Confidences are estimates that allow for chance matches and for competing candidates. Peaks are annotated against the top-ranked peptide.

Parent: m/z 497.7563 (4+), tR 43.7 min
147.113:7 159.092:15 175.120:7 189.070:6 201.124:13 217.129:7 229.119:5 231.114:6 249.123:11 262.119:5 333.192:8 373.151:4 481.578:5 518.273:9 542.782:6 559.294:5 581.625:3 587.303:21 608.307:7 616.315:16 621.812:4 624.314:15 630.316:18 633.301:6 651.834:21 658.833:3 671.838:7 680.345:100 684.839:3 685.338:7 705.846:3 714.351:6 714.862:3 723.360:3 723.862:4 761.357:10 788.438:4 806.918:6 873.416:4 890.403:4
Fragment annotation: 147.113 = y1+ +K | 333.192 = y2+ +W | 518.273 = y4+ +GQ | 633.301 = y5+ +D | 761.357 = y7+ +GA | 890.403 = y8+ +E | 806.918 = y14++ | 587.303 = y15+++ +F | 630.316 = y16+++ +E | 229.119 = b2+ +VE | 684.839 = y12-NH3++ | 201.124 = a2+ | 159.092 = immonium W
Possible sequences:
  VEFNIRKPNEGADGQWK, 0.99
Calculated monoisotopic mass: 1986.9912 Da; Mass error: +2.5 ppm; Matched intensity: 32%; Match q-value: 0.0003; Protein match: SERPINE1 mRNA-binding protein 1 (Serbp1, Q9CY58); Species: Mus musculus; Measured neutral mass: 1986.996 Da; Residues whose order the peaks leave open: N4-N9, G11-A12, G14-Q15

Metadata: Organism(s): Mus musculus. The protease here was trypsin. Instrument: Q Exactive HF-X (fragmentation by HCD).